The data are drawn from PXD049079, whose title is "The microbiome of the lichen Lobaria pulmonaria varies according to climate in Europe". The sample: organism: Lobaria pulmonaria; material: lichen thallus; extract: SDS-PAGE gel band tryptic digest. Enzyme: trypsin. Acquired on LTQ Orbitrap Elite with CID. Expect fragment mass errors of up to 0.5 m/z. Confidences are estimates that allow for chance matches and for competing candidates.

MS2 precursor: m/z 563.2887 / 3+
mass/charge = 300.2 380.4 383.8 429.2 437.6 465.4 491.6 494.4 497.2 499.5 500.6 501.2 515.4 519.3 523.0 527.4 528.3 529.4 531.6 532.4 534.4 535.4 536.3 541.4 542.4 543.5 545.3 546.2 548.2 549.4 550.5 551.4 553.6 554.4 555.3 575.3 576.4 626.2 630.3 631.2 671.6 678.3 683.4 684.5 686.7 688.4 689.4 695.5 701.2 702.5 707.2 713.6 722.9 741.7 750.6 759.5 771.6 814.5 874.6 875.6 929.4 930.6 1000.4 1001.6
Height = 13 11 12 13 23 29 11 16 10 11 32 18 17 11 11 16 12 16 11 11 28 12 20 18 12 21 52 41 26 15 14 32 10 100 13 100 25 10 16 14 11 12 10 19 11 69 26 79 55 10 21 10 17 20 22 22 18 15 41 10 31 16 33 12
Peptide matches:
1. TSVLNDALN(deam)AINNAEK, very strong
Modifications: deamidation on N9 | Chemical formula: C70H118N20O28 | Calculated mass: 1686.8424 Da | Share of listed intensity explained: 43% | Bond coverage: 9 of 15 | Observed mass: 1686.844 Da | Order not shown by the fragments: T1-S2, V3-D6, A14-E15
Explained peaks: 575.3 -> y5 | 688.4 -> y6 | 759.5 -> y7 | 874.6 -> y8 | 437.6 -> y8^2+ | 494.4 -> y9^2+ | 750.6 -> y14^2+ | 630.3 -> b6 | 814.5 -> b8 | 929.4 -> b9 | 465.4 -> b9^2+ | 1000.4 -> b10 | 500.6 -> b10^2+ | 671.6 -> b13^2+ | 771.6 -> b15^2+ | 497.2 -> b5-H2O | 701.2 -> y13^2+ or b7 | 576.4 -> y5 iso1 | 689.4 -> y6 iso1 | 875.6 -> y8 iso1 | 930.6 -> b9 iso1 | 1001.6 -> b10 iso1